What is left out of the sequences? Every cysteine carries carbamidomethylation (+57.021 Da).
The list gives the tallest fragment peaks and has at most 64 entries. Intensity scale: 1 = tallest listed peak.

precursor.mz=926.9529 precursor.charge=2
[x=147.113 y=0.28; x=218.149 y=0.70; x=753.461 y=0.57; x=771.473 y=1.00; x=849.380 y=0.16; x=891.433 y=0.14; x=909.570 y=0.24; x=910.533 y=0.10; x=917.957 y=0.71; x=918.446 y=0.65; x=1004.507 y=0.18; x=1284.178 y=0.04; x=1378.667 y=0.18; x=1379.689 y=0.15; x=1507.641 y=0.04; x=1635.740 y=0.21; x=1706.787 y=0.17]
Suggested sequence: VYVRDGSNITGSEQEAK
Confidence: 0.85
Elemental formula: C77H125N23O30
Theoretical neutral mass: 1851.8963 Da
Error: -2.7 ppm
Taxon: Pseudomonas putida
Precursor neutral mass: 1851.891 Da
Stretches of unproven order: V1-N8, T10-E13, Q14-E15
Assignments:
p-H2O^2+	917.957
y2	218.149
p-NH3^2+	918.446
y1	147.113
b15	1635.740
b9	1004.507
b13	1378.667
b16	1706.787
y8	849.380
b8	891.433

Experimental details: The sample comes from Pseudomonas putida KT2440. Experimental condition: strain: PaW85 (KT2440 isogenic); material: whole cells; genotype: rluA deletion; medium: M9 glucose + casamino acids; time: mid-log phase. Proteolysis was carried out with trypsin. Recorded on LTQ Orbitrap XL.